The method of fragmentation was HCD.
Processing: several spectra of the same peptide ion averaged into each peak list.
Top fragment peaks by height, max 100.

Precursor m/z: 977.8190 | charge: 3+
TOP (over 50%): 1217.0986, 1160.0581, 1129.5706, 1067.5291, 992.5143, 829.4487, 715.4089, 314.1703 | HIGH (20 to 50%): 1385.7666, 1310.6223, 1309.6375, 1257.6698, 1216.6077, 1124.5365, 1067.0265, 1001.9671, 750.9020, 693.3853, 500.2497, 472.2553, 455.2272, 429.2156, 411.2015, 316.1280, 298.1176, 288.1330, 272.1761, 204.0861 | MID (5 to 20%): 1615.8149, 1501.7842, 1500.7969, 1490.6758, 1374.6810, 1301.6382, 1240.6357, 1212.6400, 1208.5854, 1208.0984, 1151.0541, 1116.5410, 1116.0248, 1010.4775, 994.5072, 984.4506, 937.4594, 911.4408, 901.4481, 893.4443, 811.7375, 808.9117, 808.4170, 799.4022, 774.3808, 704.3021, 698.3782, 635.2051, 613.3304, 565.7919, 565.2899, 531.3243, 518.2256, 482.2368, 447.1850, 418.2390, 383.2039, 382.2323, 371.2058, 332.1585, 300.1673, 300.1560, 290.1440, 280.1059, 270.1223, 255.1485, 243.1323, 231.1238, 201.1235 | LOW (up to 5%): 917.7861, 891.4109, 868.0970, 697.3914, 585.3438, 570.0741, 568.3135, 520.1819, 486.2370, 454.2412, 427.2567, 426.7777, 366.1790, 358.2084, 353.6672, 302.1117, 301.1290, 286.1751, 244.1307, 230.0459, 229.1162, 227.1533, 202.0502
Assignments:
290.1440: y2
418.2390: y3
531.3243: y4
715.4089: y6
358.2084: y6^2+
829.4487: y7
992.5143: y8
1129.5706: y9
565.2899: y9^2+
1257.6698: y10
1385.7666: y11
693.3853: y11^2+
1500.7969: y12
750.9020: y12^2+
1615.8149: y13
808.4170: y13^2+
1010.4775: y15^2+
1067.0265: y16^2+
1124.5365: y17^2+
1160.0581: y18^2+
1216.6077: y19^2+
1309.6375: y20^2+
314.1703: b3
500.2497: b4
613.3304: b5
799.4022: b7
697.3914: y6-H2O
698.3782: y6-NH3
1240.6357: y10-NH3
1001.9671: y15-NH3^2+
1116.0248: y17-NH3^2+
1151.0541: y18-H2O^2+
1208.0984: y19-NH3^2+
482.2368: b4-H2O
286.1751: a3
472.2553: a4
585.3438: a5
201.1235: SL internal
229.1162: DI internal
243.1323: LE internal
244.1307: DK internal
272.1761: WL-CO internal
288.1330: EW-CO internal
298.1176: EW-H2O internal
300.1560: LAD internal
300.1673: WL internal
301.1290: HY internal
316.1280: EW internal
371.2058: WLA internal
411.2015: LEW-H2O internal
429.2156: LEW internal
486.2370: WLAD internal
520.1819: W(+15.99)W(+15.99)D internal
635.2051: W(+15.99)W(+15.99)DD internal
565.7919: y9^2+ isotope
808.9117: y13^2+ isotope
1067.5291: y16^2+ isotope
1116.5410: y17-NH3^2+ isotope
1208.5854: y19-NH3^2+ isotope
1217.0986: y19^2+ isotope
1501.7842: y12 isotope
Peptide candidates: {"ALEWLADIW(+15.99)W(+15.99)DDKKHYNPSLKDR": 0.99}
Molecular formula: C135H195N35O39; Matched intensity: 83%; Cleavages seen: 17 of 22; Residues whose order the peaks leave open: A1-E3, P18-S19, D22-R23